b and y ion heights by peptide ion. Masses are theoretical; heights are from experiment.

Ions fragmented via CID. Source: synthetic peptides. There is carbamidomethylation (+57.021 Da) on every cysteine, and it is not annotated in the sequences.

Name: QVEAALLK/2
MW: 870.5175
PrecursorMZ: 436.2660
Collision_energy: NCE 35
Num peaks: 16
147.113 12 y1
222.663 1 y4(2+)
228.134 15 b2
258.181 1 y5(2+)
260.197 40 y2
322.703 14 y6(2+)
357.177 11 b3
372.237 4 y7(2+)
373.281 100 y3
444.318 41 y4
499.251 4 b5
515.355 38 y5
612.335 10 b6
644.398 38 y6
725.419 5 b7
743.466 4 y7

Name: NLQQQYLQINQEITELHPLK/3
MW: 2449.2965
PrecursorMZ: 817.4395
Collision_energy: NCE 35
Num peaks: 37
228.134 1 b2
260.197 1 y2
304.200 1 y5(2+)
356.193 7 b3
357.250 9 y3
419.245 1 y7(2+)
484.251 5 b4
494.309 5 y4
540.308 2 y9(2+)
604.338 2 y10(2+)
607.393 4 y5
612.310 8 b5
661.359 11 y11(2+)
717.901 14 y12(2+)
775.373 9 b6
781.930 28 y13(2+)
837.483 9 y7
838.473 34 y14(2+)
888.457 5 b7
920.004 57 y15(2+)
950.567 7 y8
984.033 54 y16(2+)
1016.516 4 b8
1048.063 100 y17(2+)
1079.609 5 y9
1096.061 3 b18(2+)
1112.092 99 y18(2+)
1129.600 7 b9
1152.603 2 b19(2+)
1168.634 2 y19(2+)
1207.668 3 y10
1243.643 1 b10
1321.711 3 y11
1371.702 1 b11
1434.795 1 y12
1500.744 1 b12
1562.854 1 y13

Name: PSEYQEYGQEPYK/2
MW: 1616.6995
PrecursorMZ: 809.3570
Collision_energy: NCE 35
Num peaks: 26
310.176 6 y2
314.135 14 b3
361.179 1 y6(2+)
407.229 71 y3
477.198 19 b4
536.271 22 y4
571.262 3 y9(2+)
605.257 22 b5
652.793 2 y10(2+)
664.330 8 y5
717.315 16 y11(2+)
721.352 95 y6
734.299 33 b6
760.831 5 y12(2+)
884.415 100 y7
897.362 37 b7
954.384 5 b8
1013.457 80 y8
1082.443 23 b9
1141.516 55 y9
1211.485 78 b10
1304.579 55 y10
1308.538 4 b11
1433.622 21 y11
1471.601 12 b12
1520.654 14 y12

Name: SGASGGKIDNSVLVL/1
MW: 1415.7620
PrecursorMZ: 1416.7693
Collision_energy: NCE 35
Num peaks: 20
417.173 1 b6
443.323 1 y4
530.355 1 y5
545.268 5 b7
644.398 1 y6
658.352 15 b8
759.425 1 y7
773.379 15 b9
872.509 2 y8
887.422 8 b10
974.454 5 b11
1000.604 2 y9
1057.625 2 y10
1073.522 19 b12
1114.647 3 y11
1186.606 30 b13
1201.679 3 y12
1272.716 3 y13
1285.675 100 b14
1329.737 1 y14

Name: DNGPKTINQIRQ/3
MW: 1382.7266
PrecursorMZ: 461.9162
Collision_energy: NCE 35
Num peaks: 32
147.076 5 y1
152.092 1 y2(2+)
208.634 1 y3(2+)
230.077 10 b2
256.627 1 b5(2+)
272.664 3 y4(2+)
287.099 3 b3
303.178 24 y2
307.151 1 b6(2+)
329.685 21 y5(2+)
363.693 2 b7(2+)
384.151 2 b4
386.227 3 y6(2+)
416.262 30 y3
420.714 10 b8(2+)
436.751 3 y7(2+)
484.743 16 b9(2+)
512.246 3 b5
541.285 9 b10(2+)
544.320 18 y4
549.325 18 y9(2+)
577.836 100 y10(2+)
613.294 3 b6
619.336 27 b11(2+)
634.857 1 y11(2+)
658.363 12 y5
726.378 9 b7
771.447 1 y6
840.421 2 b8
872.495 1 y7
968.480 2 b9
1000.590 1 y8

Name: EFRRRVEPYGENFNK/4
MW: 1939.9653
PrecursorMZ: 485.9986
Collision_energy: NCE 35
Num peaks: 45
147.113 4 y1
197.112 1 b4(3+)
204.616 1 y3(2+)
217.113 1 b3(2+)
249.145 4 b5(3+)
261.156 9 y2
277.118 1 b2
282.168 15 b6(3+)
295.164 2 b4(2+)
325.182 100 b7(3+)
354.669 2 y6(2+)
373.214 9 b5(2+)
408.224 15 y3
422.749 11 b6(2+)
430.895 46 b10(3+)
433.219 3 b3
436.201 4 y7(2+)
451.558 5 y11(3+)
473.909 47 b11(3+)
487.270 2 b7(2+)
503.592 3 y12(3+)
522.267 33 y4
535.796 4 b8(2+)
549.249 4 y9(2+)
555.625 17 y13(3+)
560.946 32 b13(3+)
589.320 7 b4
598.961 95 b14(3+)
617.328 20 b9(2+)
645.839 23 b10(2+)
651.310 18 y5
676.833 1 y11(2+)
708.331 31 y6
710.360 28 b11(2+)
745.422 5 b5
767.381 61 b12(2+)
832.934 4 y13(2+)
840.916 5 b13(2+)
844.490 2 b6
871.394 3 y7
968.447 19 y8
973.533 1 b7
1070.585 1 b8
1097.490 1 y9
1196.558 1 y10